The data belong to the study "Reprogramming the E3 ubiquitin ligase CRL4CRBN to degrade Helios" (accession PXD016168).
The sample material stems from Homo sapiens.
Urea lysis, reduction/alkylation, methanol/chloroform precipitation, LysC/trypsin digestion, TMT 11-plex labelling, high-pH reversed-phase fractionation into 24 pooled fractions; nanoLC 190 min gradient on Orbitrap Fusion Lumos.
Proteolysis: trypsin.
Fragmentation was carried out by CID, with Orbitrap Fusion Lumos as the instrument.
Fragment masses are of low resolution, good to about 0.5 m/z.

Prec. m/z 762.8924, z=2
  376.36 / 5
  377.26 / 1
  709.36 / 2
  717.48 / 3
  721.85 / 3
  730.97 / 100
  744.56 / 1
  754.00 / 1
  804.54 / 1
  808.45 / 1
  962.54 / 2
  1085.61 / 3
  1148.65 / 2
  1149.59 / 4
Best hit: [+229.1629]-M[+15.9949]WGTSPEDK[+229.1629] (confidence 90%)
Chemical formula: C61[13C]8H107N13[15N]2O21S | Calculated monoisotopic mass: 1523.7696 Da | Precursor mass error: +0.4 ppm | Explained intensity: 14% | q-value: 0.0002 | From protein: mRNA (2'-O-methyladenosine-N(6)-)-methyltransferase (PCIF1, Q9H4Z3) | Protein positions: 155-163 | Species: Homo sapiens | Observed mass: 1523.770 Da
Fragment matches: {"376.36": "y1", "717.48": "y4", "804.54": "y5", "808.45": "b5", "962.54": "y7", "1148.65": "y8", "1149.59": "b8"}